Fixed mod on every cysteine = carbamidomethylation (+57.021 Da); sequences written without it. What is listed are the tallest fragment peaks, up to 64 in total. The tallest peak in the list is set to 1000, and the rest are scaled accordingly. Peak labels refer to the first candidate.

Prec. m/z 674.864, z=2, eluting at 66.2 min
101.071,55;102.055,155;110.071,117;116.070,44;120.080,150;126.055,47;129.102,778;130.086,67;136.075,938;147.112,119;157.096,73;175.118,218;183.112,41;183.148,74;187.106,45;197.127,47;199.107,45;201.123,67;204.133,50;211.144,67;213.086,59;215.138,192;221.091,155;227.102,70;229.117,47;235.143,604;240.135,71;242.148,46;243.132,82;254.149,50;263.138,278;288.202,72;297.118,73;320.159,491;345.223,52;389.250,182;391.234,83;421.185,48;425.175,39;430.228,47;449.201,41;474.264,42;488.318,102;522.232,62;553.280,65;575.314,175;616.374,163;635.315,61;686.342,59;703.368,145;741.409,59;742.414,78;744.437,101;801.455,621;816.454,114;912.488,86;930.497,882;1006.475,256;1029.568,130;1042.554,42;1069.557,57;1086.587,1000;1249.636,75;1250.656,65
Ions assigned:
* 175.118 = y1
* 288.202 = y2
* 389.250 = y3
* 488.318 = y4
* 616.374 = y5
* 744.437 = y6
* 801.455 = y7
* 930.497 = y8
* 1029.568 = y9
* 1086.587 = y10
* 263.138 = b2
* 320.159 = b3
* 912.488 = y8-H2O
* 1069.557 = y10-NH3
* 235.143 = a2
* 129.102 = int. GV-CO
* 157.096 = int. GV
* 183.112 = int. VT-H2O
* 197.127 = int. TL-H2O
* 201.123 = int. VT
* 215.138 = int. TL
* 221.091 = int. YG
* 229.117 = int. VE
* 449.201 = int. YGVE
* 101.071 = Q immonium
* 102.055 = E immonium
* 136.075 = Y immonium
Peptide matches:
* VYGVEGQQVTLR: 99%
Mods: none
Molecular formula: C59H97N17O19
Backbone bonds with an ion: 10 of 11
Protein match: receptor protein-tyrosine kinase (MEDL_3471, A0A8S3PYB7)
Location: 70-81
Species: Mytilus edulis

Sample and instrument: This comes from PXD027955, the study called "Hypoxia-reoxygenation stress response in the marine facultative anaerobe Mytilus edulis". In terms of species, the sample is from Mytilus edulis. The sample: material: digestive gland mitochondria; extract: phosphoprotein enrichment; treatment: normoxic control. Digestion enzyme: trypsin. Analysis was carried out on Q Exactive.